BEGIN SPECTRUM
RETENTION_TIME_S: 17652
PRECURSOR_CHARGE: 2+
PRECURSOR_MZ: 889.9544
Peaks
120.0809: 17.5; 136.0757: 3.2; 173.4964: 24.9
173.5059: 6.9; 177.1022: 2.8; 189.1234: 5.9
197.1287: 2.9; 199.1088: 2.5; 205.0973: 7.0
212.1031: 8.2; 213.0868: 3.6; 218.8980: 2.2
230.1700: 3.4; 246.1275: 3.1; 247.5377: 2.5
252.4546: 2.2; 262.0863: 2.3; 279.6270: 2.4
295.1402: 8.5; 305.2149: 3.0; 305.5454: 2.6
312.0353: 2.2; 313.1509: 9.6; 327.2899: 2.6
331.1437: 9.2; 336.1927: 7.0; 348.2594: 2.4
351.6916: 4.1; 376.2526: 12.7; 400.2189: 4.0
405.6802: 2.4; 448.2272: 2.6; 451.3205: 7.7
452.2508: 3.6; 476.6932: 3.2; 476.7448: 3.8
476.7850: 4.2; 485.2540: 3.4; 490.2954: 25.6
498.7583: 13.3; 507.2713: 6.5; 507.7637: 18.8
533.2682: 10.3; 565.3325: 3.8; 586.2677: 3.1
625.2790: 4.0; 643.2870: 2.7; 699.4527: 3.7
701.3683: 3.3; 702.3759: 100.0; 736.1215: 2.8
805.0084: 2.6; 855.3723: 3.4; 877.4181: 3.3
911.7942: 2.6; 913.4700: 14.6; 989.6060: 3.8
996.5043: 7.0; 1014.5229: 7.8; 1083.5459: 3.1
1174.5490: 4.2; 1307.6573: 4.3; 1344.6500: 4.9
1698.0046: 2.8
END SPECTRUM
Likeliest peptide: (tmtpro)-ANPDPNTC(cam)LGVFGL (very strong)
Elemental formula: C72[13C]7H124N18[15N]2O24S
Precursor mass error: -2.9 ppm
Backbone bonds with an ion: 9 of 13
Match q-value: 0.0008
Protein match: Transformer-2 protein homolog alpha (Tra2a, Q6PFR5)
Residues: 111-124
Neutral mass: 1777.894 Da
Termini: one end was not made by the enzyme
Fragment assignments:
702.3759: b4
490.2954: b2
120.0809: immonium F
913.4700: b6
376.2526: b1
313.1509: internal-PNT
331.1437: internal-C(cam)LG
295.1402: internal-PNT-H2O
212.1031: internal-NP
1014.5229: b7
205.0973: internal-FG
336.1927: y3
996.5043: b7-H2O
189.1234: y2
1344.6500: b10
1174.5490: b8
213.0868: internal-PD
586.2677: internal-PNTC(cam)L
305.2149: tag ion
177.1022: internal-FG-CO
643.2870: internal-PNTC(cam)LG
348.2594: a1
262.0863: internal-TC(cam)

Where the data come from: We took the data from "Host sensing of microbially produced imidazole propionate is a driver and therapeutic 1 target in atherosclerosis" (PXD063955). Species of origin: Mus musculus. The study tests whether the microbial metabolite imidazole propionate (ImP) drives atherosclerosis through the imidazoline-1 receptor in myeloid cells. Mouse bone marrow-derived macrophages and embryonic fibroblasts were treated in vitro with or without ImP (10 µM), with or without the receptor antagonist AGN192403, for 3 h, then analysed by proteomics and phosphoproteomics. The protein sample was treated with trypsin for digestion. Spectra from Orbitrap Fusion, fragmentation method HCD.